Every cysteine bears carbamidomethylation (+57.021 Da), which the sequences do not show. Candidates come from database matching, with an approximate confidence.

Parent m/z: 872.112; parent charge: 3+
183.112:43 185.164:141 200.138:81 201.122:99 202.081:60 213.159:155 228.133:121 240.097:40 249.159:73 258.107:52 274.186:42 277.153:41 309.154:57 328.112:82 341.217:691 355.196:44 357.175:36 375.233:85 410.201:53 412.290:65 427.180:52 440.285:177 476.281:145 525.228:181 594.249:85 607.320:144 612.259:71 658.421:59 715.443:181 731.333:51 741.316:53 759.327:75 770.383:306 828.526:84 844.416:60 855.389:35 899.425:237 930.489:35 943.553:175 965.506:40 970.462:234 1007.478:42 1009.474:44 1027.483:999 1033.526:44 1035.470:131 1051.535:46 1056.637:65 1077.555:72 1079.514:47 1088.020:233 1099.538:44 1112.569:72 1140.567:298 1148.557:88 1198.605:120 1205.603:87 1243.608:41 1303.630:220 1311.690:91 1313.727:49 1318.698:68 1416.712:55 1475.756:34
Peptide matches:
  LVQVPPNTDSFLYLGAEYMTTVR | 0.99
Modifications: none
Chemical formula: C119H184N28O36S
Calculated monoisotopic mass: 2613.3149 Da
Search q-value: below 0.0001
Measured neutral mass: 2613.314 Da
Assigned peaks:
1027.483 → y9
341.217 → b3
770.383 → y6
1140.567 → y10
899.425 → y7
970.462 → y8
1088.020 → y19 2+
1303.630 → y11
525.228 → internal-PPNTD
440.285 → b4
213.159 → b2
476.281 → y4
607.320 → y5
185.164 → a2
228.133 → internal-VQ
1198.605 → b11
201.122 → internal-TV
1311.690 → b12
375.233 → y3
200.138 → internal-VQ-CO
249.159 → internal-LY-CO
612.259 → internal-PPNTDS
412.290 → a4
309.154 → internal-PPN
1416.712 → y12
410.201 → internal-PPNT
258.107 → internal-GAE
1079.514 → y19-NH3 2+
1051.535 → b10
1009.474 → y9-H2O
1033.526 → b10-H2O
183.112 → internal-TV-H2O
274.186 → y2
277.153 → internal-LY
240.097 → internal-GAE-H2O

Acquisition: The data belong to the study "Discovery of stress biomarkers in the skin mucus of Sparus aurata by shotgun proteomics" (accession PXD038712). The specimen is from Sparus aurata. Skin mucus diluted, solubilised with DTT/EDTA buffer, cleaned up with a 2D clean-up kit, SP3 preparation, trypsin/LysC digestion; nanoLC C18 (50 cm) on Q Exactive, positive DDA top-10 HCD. Recorded for this sample: material: skin mucus; treatment: hypoxia. Digested with trypsin. Instrument of acquisition: Q Exactive.